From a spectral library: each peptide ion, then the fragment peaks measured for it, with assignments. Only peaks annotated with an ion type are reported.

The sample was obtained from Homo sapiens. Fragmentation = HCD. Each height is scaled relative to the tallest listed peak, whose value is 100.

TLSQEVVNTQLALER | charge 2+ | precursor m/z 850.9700
175.120 15 y1
187.146 39 a2
197.130 3 b2-H2O
198.090 3 SQ-H2O internal
215.141 24 b2
216.100 24 SQ internal
258.111 6 QE internal
284.162 4 b3-H2O
302.173 5 b3
304.164 10 y2
339.169 3 QEV-H2O internal
345.143 25 SQE internal
357.180 6 QEV internal
412.221 6 b4-H2O
417.250 16 y3
430.233 6 b4
444.212 13 SQEV internal
458.227 3 LSQE internal
488.287 18 y4
541.267 9 b5-H2O
542.252 5 b5-NH3
559.277 13 b5
601.372 15 y5
640.337 10 b6-H2O
658.347 8 b6
691.382 7 y12-H2O++
729.431 17 y6
739.403 4 b7-H2O
830.481 24 y7
926.517 5 y8-H2O
927.502 9 y8-NH3
944.524 78 y8
1025.584 4 y9-H2O
1026.568 9 y9-NH3
1043.594 100 y9
1142.663 58 y10
1253.702 4 y11-H2O
1271.707 37 y11
1399.771 5 y12
1469.781 3 y13-NH3
1486.799 16 y13
Match confidence: 99%

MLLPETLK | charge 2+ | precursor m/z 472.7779
129.103 4 y1-H2O
130.087 2 y1-NH3
147.113 6 y1
187.145 1 TL-CO internal
199.108 4 PE-CO internal
211.146 1 LP internal
215.140 1 TL internal
217.137 100 a2
227.103 12 PE internal
245.132 35 b2
260.197 5 y2
294.174 5 y5++
310.140 10 PET-H2O internal
328.150 16 PET internal
358.216 2 b3
361.245 16 y3
441.234 13 LPET internal
490.288 2 y4
569.330 4 y5-H2O
587.341 72 y5
682.416 7 y6-H2O
700.424 39 y6
813.505 12 y7
Match confidence: 99%

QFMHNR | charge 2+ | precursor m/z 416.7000
110.072 22 H immonium
112.088 3 R-NH3 immonium
120.082 7 F immonium
158.093 3 y1-NH3
175.120 33 y1
248.141 8 a2
252.110 3 HN internal
258.126 13 b2-H2O
269.108 3 MH internal
279.138 22 y4++
289.164 52 y2
352.671 6 y5++
389.168 3 b3-H2O
407.696 98 precursor-H2O++
408.191 100 precursor-NH3++
426.224 52 y3
557.267 70 y4
704.338 13 y5
Match confidence: 99%